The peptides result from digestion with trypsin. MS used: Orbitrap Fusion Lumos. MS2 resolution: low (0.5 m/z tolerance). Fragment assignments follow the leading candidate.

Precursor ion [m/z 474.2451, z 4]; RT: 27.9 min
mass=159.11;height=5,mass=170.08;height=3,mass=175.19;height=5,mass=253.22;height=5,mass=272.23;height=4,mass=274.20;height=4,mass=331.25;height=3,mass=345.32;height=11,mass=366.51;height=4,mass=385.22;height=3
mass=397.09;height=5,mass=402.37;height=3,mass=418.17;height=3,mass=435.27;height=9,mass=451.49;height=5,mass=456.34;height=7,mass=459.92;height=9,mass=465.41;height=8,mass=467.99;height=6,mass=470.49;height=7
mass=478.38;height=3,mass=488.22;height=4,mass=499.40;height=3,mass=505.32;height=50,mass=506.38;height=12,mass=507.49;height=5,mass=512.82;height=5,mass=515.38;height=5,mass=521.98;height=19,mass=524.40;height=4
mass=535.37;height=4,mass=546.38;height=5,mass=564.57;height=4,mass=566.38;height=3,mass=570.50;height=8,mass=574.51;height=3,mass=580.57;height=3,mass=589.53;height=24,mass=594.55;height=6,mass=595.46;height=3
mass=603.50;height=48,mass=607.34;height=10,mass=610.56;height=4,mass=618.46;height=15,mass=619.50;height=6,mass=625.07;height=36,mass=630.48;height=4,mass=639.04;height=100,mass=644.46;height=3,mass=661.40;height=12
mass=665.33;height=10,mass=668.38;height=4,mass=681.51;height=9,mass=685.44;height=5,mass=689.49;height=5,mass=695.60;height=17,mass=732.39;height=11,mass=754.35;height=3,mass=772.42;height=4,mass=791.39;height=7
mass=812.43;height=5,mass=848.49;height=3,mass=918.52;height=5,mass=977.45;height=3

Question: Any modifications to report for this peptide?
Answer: Yes. Mods: carbamidomethylation on C13.

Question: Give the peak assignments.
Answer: 175.19: y_1+ +R, 274.20: y_2+ +V, 345.32: y_3+ +A, 505.32: y_4+ +C(cam), 618.46: y_5+ +I, 689.49: y_6+ +A, 478.38: b_8++, 521.98: b_9++ +S, 603.50: b_10++ +Y, 639.04: b_11++ +A, 695.60: b_12++ +I, 459.92: y_12-H2O+++, 506.38: y_4+ M+1, 619.50: y_5+ M+1

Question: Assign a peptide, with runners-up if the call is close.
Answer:
#1 RVEDRLEGSYAIC(cam)AVR [0.99]

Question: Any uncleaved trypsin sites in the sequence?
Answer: No cut occurred after R1 and R5, so the count is 2.

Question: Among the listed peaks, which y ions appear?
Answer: y1, y2, y3, y4, y5 and y6.

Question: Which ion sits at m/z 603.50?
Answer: Peak at m/z 603.50, assigned b_10++: the first 10 residues (RVEDRLEGSY), charge 2+.

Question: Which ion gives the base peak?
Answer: The peak at m/z 639.04 comes from b_11++, that is, the first 11 residues (RVEDRLEGSYA), charge 2+.